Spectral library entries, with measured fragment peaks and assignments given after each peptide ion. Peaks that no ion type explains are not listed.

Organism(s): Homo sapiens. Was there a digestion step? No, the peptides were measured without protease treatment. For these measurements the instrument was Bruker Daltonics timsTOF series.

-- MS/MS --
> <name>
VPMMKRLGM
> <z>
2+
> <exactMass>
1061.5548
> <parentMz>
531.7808
476.258	4% [y4]
604.351	17% [y5]
718.366	2% [y6-NH3]
735.395	45% [y6]
849.402	2% [y7-NH3]
866.436	56% [y7]
963.487	100% [y8]
1062.550	44% [precursor]
Confidence in the match: very high